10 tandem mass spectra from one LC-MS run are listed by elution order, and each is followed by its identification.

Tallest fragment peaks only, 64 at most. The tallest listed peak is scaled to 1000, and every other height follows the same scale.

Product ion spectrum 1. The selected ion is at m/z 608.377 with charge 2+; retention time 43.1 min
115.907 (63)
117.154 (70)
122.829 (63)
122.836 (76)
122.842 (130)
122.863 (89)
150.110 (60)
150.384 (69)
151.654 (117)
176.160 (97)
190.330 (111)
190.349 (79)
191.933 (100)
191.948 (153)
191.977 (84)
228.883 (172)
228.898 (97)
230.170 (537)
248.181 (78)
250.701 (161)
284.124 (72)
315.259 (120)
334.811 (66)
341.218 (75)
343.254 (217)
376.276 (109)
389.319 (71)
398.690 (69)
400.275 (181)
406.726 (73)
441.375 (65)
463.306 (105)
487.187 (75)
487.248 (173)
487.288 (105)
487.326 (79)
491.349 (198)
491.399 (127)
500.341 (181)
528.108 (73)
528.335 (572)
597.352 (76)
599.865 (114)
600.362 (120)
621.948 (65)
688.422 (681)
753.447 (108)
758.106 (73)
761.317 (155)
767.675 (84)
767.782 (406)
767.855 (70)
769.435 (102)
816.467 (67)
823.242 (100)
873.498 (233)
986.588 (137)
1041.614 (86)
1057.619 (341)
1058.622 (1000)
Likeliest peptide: (tmt)-LGQPQSK(tmt)
Reliability: probable, 95%
Mods: a TMT 6/10/11-plex tag on the N-terminus and a TMT 6/10/11-plex tag on K7
Bond coverage: 5 of 6
Organism: Lacticaseibacillus rhamnosus
Neutral mass: 1214.739 Da
Peak identities: 230.17 (whole tag); 315.26 (a1); 343.25 (b1); 376.28 (y1); 400.28 (b2); 463.31 (y2); 500.34 (a3); 528.34 (b3); 599.87 (precursor-NH3++); 600.36 (precursor-NH3++ 13C); 688.42 (y4); 753.45 (b5); 816.47 (y5); 873.50 (y6)

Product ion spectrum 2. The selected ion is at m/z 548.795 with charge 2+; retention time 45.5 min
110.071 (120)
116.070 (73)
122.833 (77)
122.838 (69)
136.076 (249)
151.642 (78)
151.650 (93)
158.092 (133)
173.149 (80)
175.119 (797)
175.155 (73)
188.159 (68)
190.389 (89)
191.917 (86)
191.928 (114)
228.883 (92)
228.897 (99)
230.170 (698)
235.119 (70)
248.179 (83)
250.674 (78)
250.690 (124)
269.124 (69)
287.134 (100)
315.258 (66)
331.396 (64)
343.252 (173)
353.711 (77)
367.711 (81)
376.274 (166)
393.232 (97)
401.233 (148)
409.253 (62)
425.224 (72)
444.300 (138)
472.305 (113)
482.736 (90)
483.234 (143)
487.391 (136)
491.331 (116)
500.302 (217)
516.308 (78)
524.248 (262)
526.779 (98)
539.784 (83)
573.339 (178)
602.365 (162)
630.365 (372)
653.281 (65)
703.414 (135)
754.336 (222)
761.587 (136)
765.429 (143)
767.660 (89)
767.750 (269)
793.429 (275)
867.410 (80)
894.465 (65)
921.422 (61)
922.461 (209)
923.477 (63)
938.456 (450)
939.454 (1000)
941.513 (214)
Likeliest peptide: (tmt)-ITEGYER
Reliability: confident, 99%
Mods: a TMT 6/10/11-plex tag on the N-terminus
Bond coverage: 6 of 6
Neutral mass: 1095.575 Da
Peak identities: 136.08 (immonium Y); 158.09 (y1-NH3); 175.12 (y1); 230.17 (whole tag); 287.13 (y2-NH3); 315.26 (a1); 343.25 (b1); 444.30 (b2); 524.25 (y4); 539.78 (precursor-H2O++); 573.34 (b3); 602.37 (a4); 630.37 (b4); 653.28 (y5); 754.34 (y6); 765.43 (a5); 793.43 (b5); 922.46 (b6)

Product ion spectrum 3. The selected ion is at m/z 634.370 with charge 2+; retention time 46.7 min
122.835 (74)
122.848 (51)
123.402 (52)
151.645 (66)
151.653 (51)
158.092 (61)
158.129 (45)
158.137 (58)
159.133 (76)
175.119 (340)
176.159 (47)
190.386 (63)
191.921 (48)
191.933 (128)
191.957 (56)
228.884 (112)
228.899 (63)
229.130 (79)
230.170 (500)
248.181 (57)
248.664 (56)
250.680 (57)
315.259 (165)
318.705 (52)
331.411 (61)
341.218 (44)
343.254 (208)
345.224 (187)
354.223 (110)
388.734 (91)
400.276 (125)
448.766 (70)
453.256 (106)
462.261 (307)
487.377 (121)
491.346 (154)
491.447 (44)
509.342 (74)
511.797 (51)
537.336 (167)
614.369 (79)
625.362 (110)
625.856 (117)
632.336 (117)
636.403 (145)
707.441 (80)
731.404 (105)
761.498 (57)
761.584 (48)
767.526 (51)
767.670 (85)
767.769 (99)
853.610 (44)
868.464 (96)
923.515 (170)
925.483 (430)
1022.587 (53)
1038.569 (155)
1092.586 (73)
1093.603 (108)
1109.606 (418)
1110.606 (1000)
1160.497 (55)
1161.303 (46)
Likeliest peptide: (tmt)-LGHVASEVAR
Reliability: confident, 99%
Mods: a TMT 6/10/11-plex tag on the N-terminus
Bond coverage: 8 of 9
Neutral mass: 1266.725 Da
Peak identities: 158.09 (y1-NH3); 175.12 (y1); 229.13 (y2-NH3); 230.17 (whole tag); 315.26 (a1); 343.25 (b1); 345.22 (y3); 354.22 (b5++); 388.73 (b6-H2O++); 400.28 (b2); 453.26 (b7-H2O++); 462.26 (b7++); 509.34 (a3); 511.80 (b8++); 537.34 (b3); 625.36 (precursor-H2O++); 625.86 (precursor-NH3++); 632.34 (y6); 636.40 (b4); 707.44 (b5); 731.40 (y7); 868.46 (y8); 923.52 (b7); 925.48 (y9); 1022.59 (b8)

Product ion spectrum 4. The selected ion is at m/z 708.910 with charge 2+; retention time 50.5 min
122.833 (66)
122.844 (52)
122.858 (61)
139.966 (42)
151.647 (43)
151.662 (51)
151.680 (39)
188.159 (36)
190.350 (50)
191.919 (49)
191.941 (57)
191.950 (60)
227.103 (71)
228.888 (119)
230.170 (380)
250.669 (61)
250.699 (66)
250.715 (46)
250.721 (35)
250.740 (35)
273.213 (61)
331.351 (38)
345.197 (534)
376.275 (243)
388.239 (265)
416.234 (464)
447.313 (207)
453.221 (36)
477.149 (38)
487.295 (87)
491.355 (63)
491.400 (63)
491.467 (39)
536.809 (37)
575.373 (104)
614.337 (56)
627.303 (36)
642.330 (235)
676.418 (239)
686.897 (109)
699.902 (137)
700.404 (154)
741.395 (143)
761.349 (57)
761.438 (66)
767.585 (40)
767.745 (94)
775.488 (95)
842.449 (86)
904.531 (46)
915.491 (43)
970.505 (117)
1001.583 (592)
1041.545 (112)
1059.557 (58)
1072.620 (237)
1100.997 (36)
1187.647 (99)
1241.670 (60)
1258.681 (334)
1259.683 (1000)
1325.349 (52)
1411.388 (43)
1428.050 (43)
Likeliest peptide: (tmt)-DAPEVTQAK(tmt)
Reliability: confident, 99%
Mods: a TMT 6/10/11-plex tag on the N-terminus and a TMT 6/10/11-plex tag on K9
Bond coverage: 8 of 8
Neutral mass: 1415.805 Da
Peak identities: 227.10 (int PE); 230.17 (whole tag); 345.20 (b1); 376.28 (y1); 388.24 (a2); 416.23 (b2); 447.31 (y2); 536.81 (y8++); 575.37 (y3); 614.34 (a4); 642.33 (b4); 676.42 (y4); 699.90 (precursor-H2O++); 700.40 (precursor-H2O++ 13C); 741.40 (b5); 775.49 (y5); 842.45 (b6); 904.53 (y6); 970.51 (b7); 1001.58 (y7); 1041.55 (b8); 1072.62 (y8)

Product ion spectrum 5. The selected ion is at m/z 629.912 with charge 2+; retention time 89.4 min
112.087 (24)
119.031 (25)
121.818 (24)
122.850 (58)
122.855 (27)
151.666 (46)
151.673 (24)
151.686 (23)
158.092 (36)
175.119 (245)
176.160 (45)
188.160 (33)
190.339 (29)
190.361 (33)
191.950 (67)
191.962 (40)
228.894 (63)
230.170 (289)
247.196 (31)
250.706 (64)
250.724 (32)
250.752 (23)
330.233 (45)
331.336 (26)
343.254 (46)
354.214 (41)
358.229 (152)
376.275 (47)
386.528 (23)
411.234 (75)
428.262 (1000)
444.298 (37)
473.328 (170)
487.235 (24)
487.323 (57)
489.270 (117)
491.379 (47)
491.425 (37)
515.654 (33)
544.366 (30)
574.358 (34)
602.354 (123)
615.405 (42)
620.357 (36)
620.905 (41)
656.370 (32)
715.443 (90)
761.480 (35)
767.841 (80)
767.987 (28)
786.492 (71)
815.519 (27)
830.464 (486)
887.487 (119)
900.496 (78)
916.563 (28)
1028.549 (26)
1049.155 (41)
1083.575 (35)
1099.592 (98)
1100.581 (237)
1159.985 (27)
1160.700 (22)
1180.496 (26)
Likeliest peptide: (tmt)-LTSLAAPK(tmt)
Reliability: probable, 90%
Mods: a TMT 6/10/11-plex tag on the N-terminus and a TMT 6/10/11-plex tag on K8
Bond coverage: 6 of 7
Neutral mass: 1257.809 Da
Peak identities: 230.17 (whole tag); 343.25 (b1); 376.28 (y1); 444.30 (b2); 473.33 (y2); 544.37 (y3); 615.41 (y4); 620.91 (precursor-H2O++); 786.49 (b6); 815.52 (y6); 916.56 (y7)

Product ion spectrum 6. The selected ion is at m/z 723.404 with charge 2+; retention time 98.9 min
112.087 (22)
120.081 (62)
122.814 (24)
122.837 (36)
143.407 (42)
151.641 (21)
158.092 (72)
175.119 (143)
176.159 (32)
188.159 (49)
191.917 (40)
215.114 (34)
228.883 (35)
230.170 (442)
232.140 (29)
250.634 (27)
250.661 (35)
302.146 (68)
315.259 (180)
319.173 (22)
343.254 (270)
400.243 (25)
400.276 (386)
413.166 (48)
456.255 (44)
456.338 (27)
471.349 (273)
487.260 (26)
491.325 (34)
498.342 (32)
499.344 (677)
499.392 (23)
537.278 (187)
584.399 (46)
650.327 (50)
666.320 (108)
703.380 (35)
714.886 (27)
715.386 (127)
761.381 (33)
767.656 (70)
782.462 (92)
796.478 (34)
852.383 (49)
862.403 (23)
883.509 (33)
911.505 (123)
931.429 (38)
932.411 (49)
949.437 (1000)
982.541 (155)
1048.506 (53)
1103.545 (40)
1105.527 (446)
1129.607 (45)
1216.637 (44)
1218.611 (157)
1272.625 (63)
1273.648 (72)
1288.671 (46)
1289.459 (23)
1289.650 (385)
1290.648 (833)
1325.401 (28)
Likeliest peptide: (tmt)-ILQPDSTWTR
Reliability: probable, 90%
Mods: a TMT 6/10/11-plex tag on the N-terminus
Bond coverage: 6 of 9
Organism: Lacticaseibacillus rhamnosus
Neutral mass: 1444.793 Da
Peak identities: 112.09 (immonium R-NH3); 158.09 (y1-NH3); 175.12 (y1); 230.17 (whole tag); 315.26 (a1); 343.25 (b1); 456.34 (b2); 584.40 (b3); 650.33 (y5); 714.89 (precursor-NH3++); 796.48 (b5); 862.40 (y7); 883.51 (b6); 1103.55 (y9)
Apparently also in the isolation window: (tmt)-LGVPGEEAFSGR, charge 2, m/z 724.39; its peaks: 232.14 (y2); 319.17 (y3); 400.28 (b2); 499.34 (b3); 537.28 (y5); 666.32 (y6); 782.46 (b6); 852.38 (y8); 911.51 (b7); 949.44 (y9); 982.54 (b8); 1048.51 (y10); 1105.53 (y11); 1129.61 (b9); 1216.64 (b10)

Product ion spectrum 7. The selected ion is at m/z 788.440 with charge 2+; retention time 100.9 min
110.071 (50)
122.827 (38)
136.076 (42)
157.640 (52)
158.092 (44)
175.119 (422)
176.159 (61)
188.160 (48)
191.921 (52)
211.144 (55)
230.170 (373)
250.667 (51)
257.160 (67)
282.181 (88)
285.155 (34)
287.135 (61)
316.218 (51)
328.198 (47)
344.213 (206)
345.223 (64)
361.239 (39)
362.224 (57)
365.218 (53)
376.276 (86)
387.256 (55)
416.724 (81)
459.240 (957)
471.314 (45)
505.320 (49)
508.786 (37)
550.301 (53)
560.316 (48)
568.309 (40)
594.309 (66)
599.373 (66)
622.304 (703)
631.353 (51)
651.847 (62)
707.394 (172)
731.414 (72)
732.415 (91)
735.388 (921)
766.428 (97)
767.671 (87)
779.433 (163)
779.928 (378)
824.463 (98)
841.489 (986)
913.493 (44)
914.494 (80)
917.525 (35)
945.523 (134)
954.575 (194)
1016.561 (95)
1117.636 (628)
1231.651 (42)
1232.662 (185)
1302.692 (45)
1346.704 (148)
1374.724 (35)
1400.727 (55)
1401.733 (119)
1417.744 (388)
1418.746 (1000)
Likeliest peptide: (tmt)-NDYIPLATNAVR
Reliability: confident, 99%
Mods: a TMT 6/10/11-plex tag on the N-terminus
Bond coverage: 9 of 11
Neutral mass: 1574.865 Da
Peak identities: 136.08 (immonium Y); 158.09 (y1-NH3); 175.12 (y1); 211.14 (int IP); 230.17 (whole tag); 257.16 (y2-NH3); 282.18 (int PLA); 285.16 (int NAV); 287.14 (int ATN); 316.22 (a1); 328.20 (y3-NH3); 344.21 (b1); 345.22 (y3); 459.24 (b2); 560.32 (y5); 568.31 (int PLATNA); 594.31 (a3); 622.30 (b3); 631.35 (y6); 707.39 (a4); 735.39 (b4); 779.43 (precursor-H2O++); 779.93 (precursor-NH3++); 824.46 (y8-NH3); 841.49 (y8); 917.53 (a6); 945.52 (b6); 954.58 (y9); 1016.56 (b7); 1117.64 (y10); 1231.65 (b9); 1232.66 (y11); 1302.69 (b10)

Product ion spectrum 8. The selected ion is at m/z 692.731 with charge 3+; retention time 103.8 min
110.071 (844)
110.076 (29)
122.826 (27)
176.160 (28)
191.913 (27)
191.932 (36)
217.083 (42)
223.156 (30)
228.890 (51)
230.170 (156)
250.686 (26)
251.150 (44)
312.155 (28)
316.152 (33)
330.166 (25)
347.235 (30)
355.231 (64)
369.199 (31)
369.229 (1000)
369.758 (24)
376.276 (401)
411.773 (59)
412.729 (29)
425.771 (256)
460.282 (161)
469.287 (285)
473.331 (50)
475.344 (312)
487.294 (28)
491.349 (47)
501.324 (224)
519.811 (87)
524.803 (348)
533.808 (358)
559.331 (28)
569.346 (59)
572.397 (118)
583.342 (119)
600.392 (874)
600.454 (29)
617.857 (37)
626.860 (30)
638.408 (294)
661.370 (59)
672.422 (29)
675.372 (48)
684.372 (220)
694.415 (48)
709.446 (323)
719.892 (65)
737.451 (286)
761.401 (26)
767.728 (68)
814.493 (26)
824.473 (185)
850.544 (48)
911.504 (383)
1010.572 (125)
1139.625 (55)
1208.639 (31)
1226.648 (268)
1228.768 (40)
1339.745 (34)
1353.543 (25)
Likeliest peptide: (tmt)-TGLVHISEVSDAYVK(tmt)
Reliability: confident, 99%
Mods: a TMT 6/10/11-plex tag on the N-terminus and a TMT 6/10/11-plex tag on K15
Bond coverage: 12 of 14
Neutral mass: 2075.171 Da
Peak identities: 110.07 (immonium H); 217.08 (int SE); 223.16 (int HI-CO); 230.17 (whole tag); 251.15 (int HI); 312.16 (int ISE-H2O); 316.15 (int SEV); 330.17 (int ISE); 369.23 (b5++); 376.28 (y1); 425.77 (b6++); 460.28 (b7-H2O++); 469.29 (b7++); 473.33 (a3); 475.34 (y2); 501.32 (b3); 524.80 (b8-H2O++); 533.81 (b8++); 572.40 (a4); 583.34 (b9++); 600.39 (b4); 617.86 (b10-H2O++); 626.86 (b10++); 638.41 (y3); 661.37 (y10-H2O++); 675.37 (b11-H2O++); 684.37 (b11++); 709.45 (y4); 719.89 (b12++); 737.45 (b5); 824.47 (y5); 911.50 (y6); 1010.57 (y7); 1139.63 (y8); 1208.64 (y9-H2O); 1226.65 (y9)

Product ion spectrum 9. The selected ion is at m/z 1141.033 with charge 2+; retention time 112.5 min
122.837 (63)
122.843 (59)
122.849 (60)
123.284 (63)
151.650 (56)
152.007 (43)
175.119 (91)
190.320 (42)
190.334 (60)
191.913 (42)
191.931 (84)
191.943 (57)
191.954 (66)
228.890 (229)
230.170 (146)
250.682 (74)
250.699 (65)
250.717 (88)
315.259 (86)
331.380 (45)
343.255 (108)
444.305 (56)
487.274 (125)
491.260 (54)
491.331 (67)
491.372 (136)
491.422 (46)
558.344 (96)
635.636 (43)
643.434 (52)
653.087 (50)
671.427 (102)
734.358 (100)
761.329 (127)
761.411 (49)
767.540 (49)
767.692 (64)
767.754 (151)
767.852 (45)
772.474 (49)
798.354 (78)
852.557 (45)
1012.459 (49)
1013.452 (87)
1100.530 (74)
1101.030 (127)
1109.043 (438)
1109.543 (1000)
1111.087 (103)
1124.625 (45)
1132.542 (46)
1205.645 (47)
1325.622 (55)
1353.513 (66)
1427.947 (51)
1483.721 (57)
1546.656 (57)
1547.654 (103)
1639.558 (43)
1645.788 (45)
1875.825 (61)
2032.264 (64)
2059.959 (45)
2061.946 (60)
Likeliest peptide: (tmt)-LTNITGFNDYDNAM(ox)YQR
Reliability: probable, 90%
Mods: a TMT 6/10/11-plex tag on the N-terminus and oxidation on M14
Bond coverage: 8 of 16
Neutral mass: 2280.051 Da
Peak identities: 175.12 (y1); 230.17 (whole tag); 315.26 (a1); 343.26 (b1); 444.31 (b2); 558.34 (b3); 643.43 (a4); 671.43 (b4); 734.36 (y6-CH4SO); 772.47 (b5); 798.35 (y6); 1109.04 (precursor-CH4SO++); 1109.54 (precursor-CH4SO++ 13C); 1132.54 (precursor-NH3++); 1205.65 (b9); 1483.72 (b11); 1546.66 (y13-CH4SO); 1547.65 (y13-CH4SO 13C)

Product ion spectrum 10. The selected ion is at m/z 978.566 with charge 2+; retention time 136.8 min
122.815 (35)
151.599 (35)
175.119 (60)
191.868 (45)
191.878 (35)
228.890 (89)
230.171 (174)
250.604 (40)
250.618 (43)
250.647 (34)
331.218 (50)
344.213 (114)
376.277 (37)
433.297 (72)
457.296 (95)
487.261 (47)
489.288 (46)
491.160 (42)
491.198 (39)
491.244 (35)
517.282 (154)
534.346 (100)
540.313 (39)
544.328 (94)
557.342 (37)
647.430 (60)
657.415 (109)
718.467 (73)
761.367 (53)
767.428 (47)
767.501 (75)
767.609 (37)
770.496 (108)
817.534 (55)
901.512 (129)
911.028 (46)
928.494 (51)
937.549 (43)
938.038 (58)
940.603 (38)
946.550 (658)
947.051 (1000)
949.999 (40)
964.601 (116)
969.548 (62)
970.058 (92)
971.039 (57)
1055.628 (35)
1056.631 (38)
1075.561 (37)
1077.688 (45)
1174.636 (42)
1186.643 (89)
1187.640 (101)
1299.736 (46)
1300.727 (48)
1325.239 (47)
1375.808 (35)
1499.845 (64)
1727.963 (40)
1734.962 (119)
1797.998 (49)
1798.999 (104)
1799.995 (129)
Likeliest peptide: (tmt)-NISLIGIDSVSAPTALR
Reliability: probable, 90%
Mods: a TMT 6/10/11-plex tag on the N-terminus
Bond coverage: 9 of 16
Neutral mass: 1955.117 Da
Peak identities: 175.12 (y1); 230.17 (whole tag); 344.21 (b1); 457.30 (b2); 540.31 (y5-NH3); 544.33 (b3); 557.34 (y5); 657.42 (b4); 770.50 (b5); 901.51 (y9); 940.60 (b7); 970.06 (precursor-NH3++); 1055.63 (b8); 1056.63 (b8 13C); 1186.64 (y12); 1187.64 (y12 13C); 1299.74 (y13); 1499.85 (y15)
Apparently also in the isolation window: (tmt)-TADM(ox)NTIFVALTGK(tmt), charge 2, m/z 978.55; its peaks: 376.28 (y1); 433.30 (y2); 517.28 (b3); 534.35 (y3); 647.43 (y4); 718.47 (y5); 817.53 (y6); 964.60 (y7); 1077.69 (y8)

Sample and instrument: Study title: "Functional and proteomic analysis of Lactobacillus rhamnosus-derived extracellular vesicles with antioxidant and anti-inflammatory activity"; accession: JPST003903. The sample was prepared from Lacticaseibacillus rhamnosus. Conditions of this sample: strain: BS-Pro-8 (KCTC 15876BP); material: bacterial vesicles (extracellular vesicles and cell-derived vesicles, pooled); method: TMT 6-plex, nano-LC C18, Orbitrap Exploris 480; tmt channels: extracellular vesicles and cell-derived vesicles. Proteolytic enzyme: trypsin. The data were collected using HCD fragmentation.